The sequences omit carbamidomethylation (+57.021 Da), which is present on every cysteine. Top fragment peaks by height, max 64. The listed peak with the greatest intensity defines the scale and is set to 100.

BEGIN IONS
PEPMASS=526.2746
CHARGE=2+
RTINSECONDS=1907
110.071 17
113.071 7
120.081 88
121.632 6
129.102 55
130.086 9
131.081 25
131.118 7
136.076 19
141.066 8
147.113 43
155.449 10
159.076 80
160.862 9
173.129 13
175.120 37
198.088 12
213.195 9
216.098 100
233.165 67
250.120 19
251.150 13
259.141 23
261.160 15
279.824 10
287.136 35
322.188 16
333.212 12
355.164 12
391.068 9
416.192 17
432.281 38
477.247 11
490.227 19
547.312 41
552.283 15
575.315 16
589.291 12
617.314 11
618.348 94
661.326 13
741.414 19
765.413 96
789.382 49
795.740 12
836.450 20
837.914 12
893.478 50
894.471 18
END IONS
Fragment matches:
- 147.113: y1
- 333.212: y3
- 432.281: y4
- 547.312: y5
- 618.348: y6
- 765.413: y7
- 836.450: y8
- 893.478: y9
- 159.076: b2
- 216.098: b3
- 287.136: b4
- 129.102: y1-H2O
- 130.086: y1-NH3
- 141.066: b2-H2O
- 198.088: b3-H2O
- 416.192: b5-H2O
- 131.081: a2
- 259.141: a4
- 120.081: imm. F
Sequence: TGGAFADVSVK
Certainty: 99%
PTMs: none; Matched intensity: 63%; Protein match: Adhesion G-protein coupled receptor V1 (ADGRV1, Q8WXG9); Position in protein: 2143-2153; Observed mass: 1050.535 Da

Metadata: Taxonomy: Homo sapiens. Peptides were generated by digestion with trypsin. Ions fragmented via HCD.